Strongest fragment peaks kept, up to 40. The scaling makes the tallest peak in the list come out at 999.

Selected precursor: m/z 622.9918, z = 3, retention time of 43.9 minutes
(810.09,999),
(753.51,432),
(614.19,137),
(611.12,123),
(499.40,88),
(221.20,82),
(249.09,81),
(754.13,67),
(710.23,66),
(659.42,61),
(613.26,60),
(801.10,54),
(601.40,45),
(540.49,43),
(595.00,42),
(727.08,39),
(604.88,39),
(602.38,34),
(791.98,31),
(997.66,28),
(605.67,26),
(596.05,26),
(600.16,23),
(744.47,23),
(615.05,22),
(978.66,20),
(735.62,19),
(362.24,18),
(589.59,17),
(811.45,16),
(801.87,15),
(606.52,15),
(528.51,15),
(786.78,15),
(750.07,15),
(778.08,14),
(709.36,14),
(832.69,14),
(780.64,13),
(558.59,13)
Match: TFISTENM(ox)RDTIPVVK
Reliability: almost certain, 99%
Not ruled out: none close
PTMs: oxidation on M8
Calculated monoisotopic mass: 1865.9557 Da
Error: -1.1 ppm
Measured neutral mass: 1865.954 Da
Matched peaks: 595.00 y10²⁺ | 659.42 y11²⁺ | 710.23 y12²⁺ | 753.51 y13²⁺ | 810.09 y14²⁺ | 249.09 b2 | 744.47 y13-H2O²⁺ | 801.10 y14-H2O²⁺ | 221.20 a2

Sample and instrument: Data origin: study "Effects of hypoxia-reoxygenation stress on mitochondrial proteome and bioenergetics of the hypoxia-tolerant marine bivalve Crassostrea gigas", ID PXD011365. The sample was prepared from Magallana gigas. Experimental condition: material: gill mitochondria. Enzymatic digestion was performed using trypsin. Fragmented using CID. Fragments were measured at unit resolution, so match them within 0.5 m/z.